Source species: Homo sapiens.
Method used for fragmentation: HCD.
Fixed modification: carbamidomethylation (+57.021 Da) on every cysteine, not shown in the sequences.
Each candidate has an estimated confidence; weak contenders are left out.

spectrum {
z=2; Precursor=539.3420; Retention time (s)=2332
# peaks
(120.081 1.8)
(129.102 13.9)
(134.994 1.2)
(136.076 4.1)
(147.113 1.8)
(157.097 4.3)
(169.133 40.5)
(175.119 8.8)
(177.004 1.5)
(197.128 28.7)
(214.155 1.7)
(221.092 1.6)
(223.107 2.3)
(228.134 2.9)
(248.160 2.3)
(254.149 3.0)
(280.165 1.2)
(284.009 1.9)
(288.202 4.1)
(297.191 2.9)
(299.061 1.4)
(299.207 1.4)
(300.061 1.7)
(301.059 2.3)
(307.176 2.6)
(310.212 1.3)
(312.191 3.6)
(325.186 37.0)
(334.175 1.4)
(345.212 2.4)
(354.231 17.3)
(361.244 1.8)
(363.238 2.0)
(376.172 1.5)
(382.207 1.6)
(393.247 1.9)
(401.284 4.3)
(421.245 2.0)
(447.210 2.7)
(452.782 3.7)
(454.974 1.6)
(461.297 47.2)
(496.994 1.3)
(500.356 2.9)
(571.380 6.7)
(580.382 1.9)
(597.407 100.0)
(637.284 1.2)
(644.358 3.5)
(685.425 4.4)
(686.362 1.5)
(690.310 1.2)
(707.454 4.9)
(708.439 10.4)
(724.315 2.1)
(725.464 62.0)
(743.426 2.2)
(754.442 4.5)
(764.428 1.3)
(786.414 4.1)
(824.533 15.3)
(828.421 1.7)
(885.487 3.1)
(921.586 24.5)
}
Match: GVPVQPVLIR
Match confidence: moderate
Also possible: GVPVQPVLLR (very weak)
Fragment ions for the first candidate: 129.102 is a2, 157.097 is b2, 169.133 is VP-CO internal, 175.119 is y1, 197.128 is VP internal, 228.134 is VQ internal, 254.149 is b3, 288.202 is y2, 299.207 is y5 2+, 310.212 is PVL internal, 325.186 is PVQ internal, 363.238 is y6 2+, 401.284 is y3, 452.782 is y8-NH3 2+, 461.297 is y8 2+, 500.356 is y4, 580.382 is y5-NH3, 597.407 is y5, 708.439 is y6-NH3, 725.464 is y6, 824.533 is y7, 921.586 is y8